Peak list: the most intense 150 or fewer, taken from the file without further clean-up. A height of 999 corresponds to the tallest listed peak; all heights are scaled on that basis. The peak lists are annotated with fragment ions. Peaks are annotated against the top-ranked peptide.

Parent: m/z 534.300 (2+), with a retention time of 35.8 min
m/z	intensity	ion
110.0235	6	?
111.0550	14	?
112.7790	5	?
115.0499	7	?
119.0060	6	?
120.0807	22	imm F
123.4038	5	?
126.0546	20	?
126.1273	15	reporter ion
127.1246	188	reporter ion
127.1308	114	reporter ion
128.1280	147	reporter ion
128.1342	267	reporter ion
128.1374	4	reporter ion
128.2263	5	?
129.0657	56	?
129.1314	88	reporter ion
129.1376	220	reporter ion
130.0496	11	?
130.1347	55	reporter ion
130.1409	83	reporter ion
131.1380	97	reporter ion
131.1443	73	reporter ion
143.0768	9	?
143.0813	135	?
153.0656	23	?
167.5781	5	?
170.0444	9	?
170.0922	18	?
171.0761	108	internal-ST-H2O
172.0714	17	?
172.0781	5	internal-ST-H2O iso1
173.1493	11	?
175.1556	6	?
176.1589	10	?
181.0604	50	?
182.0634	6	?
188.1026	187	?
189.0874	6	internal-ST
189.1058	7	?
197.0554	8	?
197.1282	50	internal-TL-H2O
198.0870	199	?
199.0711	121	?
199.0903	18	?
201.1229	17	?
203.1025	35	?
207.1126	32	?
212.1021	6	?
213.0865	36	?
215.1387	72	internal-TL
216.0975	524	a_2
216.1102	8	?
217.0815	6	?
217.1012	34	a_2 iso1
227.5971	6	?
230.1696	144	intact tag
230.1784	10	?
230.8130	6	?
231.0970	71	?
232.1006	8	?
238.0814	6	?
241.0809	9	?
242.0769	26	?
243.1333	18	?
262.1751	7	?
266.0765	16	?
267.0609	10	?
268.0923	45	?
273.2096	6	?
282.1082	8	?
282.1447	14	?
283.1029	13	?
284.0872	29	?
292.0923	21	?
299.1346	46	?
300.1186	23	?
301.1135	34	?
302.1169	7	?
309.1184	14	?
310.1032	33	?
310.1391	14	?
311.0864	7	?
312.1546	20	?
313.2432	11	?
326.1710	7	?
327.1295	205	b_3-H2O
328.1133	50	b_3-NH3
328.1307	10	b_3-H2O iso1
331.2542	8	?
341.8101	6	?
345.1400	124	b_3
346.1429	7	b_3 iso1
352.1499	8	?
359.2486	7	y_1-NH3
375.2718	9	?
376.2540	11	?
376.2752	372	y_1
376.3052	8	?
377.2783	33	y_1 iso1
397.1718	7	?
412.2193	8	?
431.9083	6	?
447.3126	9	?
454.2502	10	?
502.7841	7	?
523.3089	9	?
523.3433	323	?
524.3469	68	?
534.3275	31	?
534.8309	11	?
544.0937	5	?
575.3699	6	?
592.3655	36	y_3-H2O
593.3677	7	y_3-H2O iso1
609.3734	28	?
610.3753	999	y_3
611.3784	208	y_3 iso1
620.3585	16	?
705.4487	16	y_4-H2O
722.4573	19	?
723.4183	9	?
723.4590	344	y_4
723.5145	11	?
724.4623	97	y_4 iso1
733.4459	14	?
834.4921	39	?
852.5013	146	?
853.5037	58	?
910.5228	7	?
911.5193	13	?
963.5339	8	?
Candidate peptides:
#1 [+42.0106]-NSTLFSK[+229.1629]: likely, 65%
#2 [+42.0106]-NSTLSFK[+229.1629]: long shot, 5%
#3 another sequence or form: long shot, 30%
Precursor neutral mass: 1066.585 Da

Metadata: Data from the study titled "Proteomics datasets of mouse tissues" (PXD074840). The material is from Mus musculus. Experimental condition: strain: C57BL/6N; sex: male and female mixed in TMT set. The protein sample was treated with trypsin for digestion. Instrument used: Orbitrap Exploris 240. Fragmentation used: HCD.